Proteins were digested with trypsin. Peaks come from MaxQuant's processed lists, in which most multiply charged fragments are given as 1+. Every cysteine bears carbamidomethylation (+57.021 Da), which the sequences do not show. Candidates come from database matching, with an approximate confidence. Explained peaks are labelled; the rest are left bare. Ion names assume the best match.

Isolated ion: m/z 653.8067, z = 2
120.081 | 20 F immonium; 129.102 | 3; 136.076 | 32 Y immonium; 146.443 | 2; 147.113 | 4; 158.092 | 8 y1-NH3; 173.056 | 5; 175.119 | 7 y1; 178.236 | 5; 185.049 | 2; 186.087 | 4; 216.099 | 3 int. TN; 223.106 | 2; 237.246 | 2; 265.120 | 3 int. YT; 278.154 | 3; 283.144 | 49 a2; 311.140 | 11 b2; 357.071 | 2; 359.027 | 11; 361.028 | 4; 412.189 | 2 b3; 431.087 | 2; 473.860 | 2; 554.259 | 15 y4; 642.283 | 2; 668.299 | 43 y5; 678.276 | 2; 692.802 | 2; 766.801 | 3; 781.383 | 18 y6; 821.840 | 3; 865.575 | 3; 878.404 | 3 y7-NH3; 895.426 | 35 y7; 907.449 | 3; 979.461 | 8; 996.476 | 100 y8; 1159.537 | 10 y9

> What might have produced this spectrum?
FYTNINSYER (high, 99%)

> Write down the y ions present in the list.
y1, y4, y5, y6, y7, y8 and y9.

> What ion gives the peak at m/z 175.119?
Ion y1 is the peak at m/z 175.119: the last residue (R), charge 1+.

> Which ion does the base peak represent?
The ion observed at m/z 996.476 is y8. It represents the last 8 residues (TNINSYER), charge 1+.

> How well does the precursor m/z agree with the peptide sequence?
Since the calculated m/z is 653.8068, the error works out to -0.1 ppm.